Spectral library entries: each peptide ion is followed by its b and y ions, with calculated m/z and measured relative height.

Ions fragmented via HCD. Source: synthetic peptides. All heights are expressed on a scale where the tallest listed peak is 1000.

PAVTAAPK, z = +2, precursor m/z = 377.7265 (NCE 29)
147.113 200 y1
169.097 700 b2
244.166 1000 y2
268.166 120 b3
315.203 180 y3
369.213 70 b4
386.240 70 y4
440.250 70 b5
487.287 310 y5
511.287 70 b6
586.356 570 y6
657.393 670 y7

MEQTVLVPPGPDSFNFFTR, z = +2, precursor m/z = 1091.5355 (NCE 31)
261.090 40 b2
389.149 80 b3
490.197 40 b4
570.303 10 y4
589.265 50 b5
642.804 40 y11++
684.346 80 y5
691.330 250 y12++
702.349 70 b6
801.417 20 b7
918.447 140 y7
1130.526 20 y9
1187.548 90 y10
1284.601 60 y11
1381.654 1000 y12
1480.722 70 y13
1593.806 70 y14

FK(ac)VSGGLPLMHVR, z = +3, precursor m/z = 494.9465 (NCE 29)
175.119 60 y1
206.127 10 y3++
271.647 30 y4++
274.187 40 y2
318.181 380 b2
328.189 30 y5++
376.715 830 y6++
411.246 190 y3
414.734 30 b8++
417.250 90 b3
433.257 30 y7++
461.768 10 y8++
490.279 70 y9++
533.795 180 y10++
542.287 410 y4
583.329 150 y11++
618.325 150 b6
655.371 250 y5
668.382 50 y12++
731.409 130 b7
752.424 1000 y6
922.529 20 y8
979.551 60 y9
1066.583 90 y10

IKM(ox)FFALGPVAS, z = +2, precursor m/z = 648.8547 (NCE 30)
106.050 170 y1
177.087 500 y2
242.186 140 b2
276.155 10 y3
373.208 320 y4
389.222 90 b3
430.230 380 y5
462.754 170 b8++
511.281 230 b9++
536.290 110 b4
543.314 110 y6
560.815 80 b10++
596.333 50 b11++
614.351 100 y7
683.359 190 b5
754.396 350 b6
761.419 30 y8
867.480 470 b7
908.488 90 y9
924.501 1000 b8
1120.622 260 b10
1183.618 20 y11
1191.659 20 b11

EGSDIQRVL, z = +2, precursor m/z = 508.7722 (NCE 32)
132.102 330 y1
187.071 120 b2
231.170 40 y2
274.103 10 b3
314.711 40 y5++
387.271 350 y3
389.130 40 b4
515.330 1000 y4
628.414 400 y5
743.441 250 y6
786.374 40 b7
830.473 180 y7
887.495 130 y8

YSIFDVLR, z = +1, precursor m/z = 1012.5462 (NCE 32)
175.119 630 y1
251.103 40 b2
288.203 90 y2
364.187 30 b3
387.271 1000 y3
502.298 80 y4
626.282 80 b5
725.350 50 b6
762.451 30 y6

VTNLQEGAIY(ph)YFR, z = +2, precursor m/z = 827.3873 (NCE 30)
175.119 90 y1
201.123 100 b2
315.166 330 b3
322.187 60 y2
428.250 170 b4
485.251 130 y3
556.309 40 b5
613.766 10 y9++
670.308 10 y10++
685.352 10 b6
728.280 310 y4
841.364 280 y5
912.402 180 y6
969.423 1000 y7
1098.466 470 y8
1226.524 50 y9
1339.608 150 y10
1453.651 70 y11

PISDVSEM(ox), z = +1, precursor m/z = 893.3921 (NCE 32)
166.053 220 y1
211.144 280 b2
295.096 100 y2
298.176 200 b3
382.128 220 y3
413.203 1000 b4
481.196 70 y4
512.271 320 b5
599.304 110 b6
728.346 80 b7

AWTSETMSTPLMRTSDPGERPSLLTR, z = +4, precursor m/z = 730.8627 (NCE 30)
175.119 10 y1
258.124 100 b2
359.171 20 b3
421.764 10 y7++
563.322 1000 y10++
705.372 20 y19+++
749.052 20 y20+++
782.735 50 y21+++
825.749 30 y22+++
854.760 60 y23+++
882.428 10 b24+++
888.442 120 y24+++

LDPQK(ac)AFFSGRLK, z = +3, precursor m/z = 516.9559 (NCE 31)
147.113 40 y1
229.118 160 b2
354.214 50 y6++
427.748 10 y7++
463.266 10 y8++
473.319 90 y4
548.319 80 y9++
560.352 270 y5
612.348 70 y10++
624.335 10 b5
660.875 1000 y11++
695.372 50 b6
707.420 190 y6
718.388 90 y12++
842.441 10 b7
854.488 100 y7
925.525 130 y8
1095.631 110 y9
1223.690 20 y10

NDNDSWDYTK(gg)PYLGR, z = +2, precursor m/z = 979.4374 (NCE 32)
175.119 60 y1
230.077 140 b2
232.140 170 y2
344.120 40 b3
345.224 80 y3
459.147 80 b4
508.288 60 y4
546.179 50 b5
605.341 1000 y5
847.478 210 y6
948.526 260 y7
1111.589 400 y8
1226.616 450 y9
1412.696 140 y10
1499.728 160 y11
1614.755 70 y12

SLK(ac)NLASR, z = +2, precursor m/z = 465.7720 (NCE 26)
175.119 50 y1
201.123 220 b2
262.151 140 y2
333.188 270 y3
365.714 520 y6++
371.229 250 b3
422.256 120 y7++
446.272 210 y4
485.272 40 b4
560.315 860 y5
598.356 40 b5
730.421 1000 y6